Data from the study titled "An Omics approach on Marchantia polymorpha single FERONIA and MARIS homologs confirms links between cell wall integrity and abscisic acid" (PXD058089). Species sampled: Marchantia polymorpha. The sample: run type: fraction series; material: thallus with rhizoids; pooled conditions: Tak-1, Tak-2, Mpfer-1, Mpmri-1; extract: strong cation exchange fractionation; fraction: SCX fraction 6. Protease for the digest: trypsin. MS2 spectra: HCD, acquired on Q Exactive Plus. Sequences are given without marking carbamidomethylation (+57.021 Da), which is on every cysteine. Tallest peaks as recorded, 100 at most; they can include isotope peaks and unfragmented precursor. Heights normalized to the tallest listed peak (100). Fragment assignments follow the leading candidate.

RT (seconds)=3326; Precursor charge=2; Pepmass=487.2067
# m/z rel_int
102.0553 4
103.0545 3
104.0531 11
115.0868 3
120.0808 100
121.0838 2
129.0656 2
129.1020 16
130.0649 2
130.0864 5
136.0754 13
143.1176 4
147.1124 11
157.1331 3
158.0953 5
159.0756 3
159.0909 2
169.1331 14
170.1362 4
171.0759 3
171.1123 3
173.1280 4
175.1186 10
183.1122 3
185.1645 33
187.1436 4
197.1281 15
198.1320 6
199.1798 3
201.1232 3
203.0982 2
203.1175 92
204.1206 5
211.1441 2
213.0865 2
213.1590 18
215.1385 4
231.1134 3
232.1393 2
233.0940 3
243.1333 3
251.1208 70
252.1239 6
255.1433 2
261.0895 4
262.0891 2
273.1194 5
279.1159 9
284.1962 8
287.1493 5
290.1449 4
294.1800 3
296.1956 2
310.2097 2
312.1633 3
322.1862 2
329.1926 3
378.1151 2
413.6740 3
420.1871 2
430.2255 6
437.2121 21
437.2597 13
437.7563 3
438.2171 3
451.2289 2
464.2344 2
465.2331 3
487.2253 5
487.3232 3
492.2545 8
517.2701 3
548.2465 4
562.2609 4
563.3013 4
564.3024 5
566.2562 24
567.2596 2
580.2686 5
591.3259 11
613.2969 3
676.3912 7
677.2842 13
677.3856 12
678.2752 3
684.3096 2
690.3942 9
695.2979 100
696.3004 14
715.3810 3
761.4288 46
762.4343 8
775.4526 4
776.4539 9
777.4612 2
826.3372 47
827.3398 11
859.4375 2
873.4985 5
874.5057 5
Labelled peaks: 290.1449 (y2); 437.2121 (y3); 566.2562 (y4); 695.2979 (y5); 826.3372 (y6); 413.6740 (y6²⁺); 279.1159 (b2); 273.1194 (y2-NH3); 420.1871 (y3-NH3); 548.2465 (y4-H2O); 677.2842 (y5-H2O); 678.2752 (y5-NH3); 251.1208 (a2); 233.0940 (internal-ME-CO); 261.0895 (internal-ME); 562.2609 (internal-EEFR); 102.0553 (immonium E); 104.0531 (immonium M); 120.0808 (immonium F); 121.0838 (immonium F M+1); 252.1239 (a2 M+1); 438.2171 (y3 M+1); 567.2596 (y4 M+1); 696.3004 (y5 M+1); 827.3398 (y6 M+1)
Putative IDs: {"FMEEFRD": 0.98}
PTMs: none; Monoisotopic mass: 972.4011 Da; Error: -2.3 ppm; Explained intensity: 47%; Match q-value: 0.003; Protein: alanine transaminase (AXG93_4620s2190, A0A176VX62); Location: 525-531; Precursor neutral mass: 972.399 Da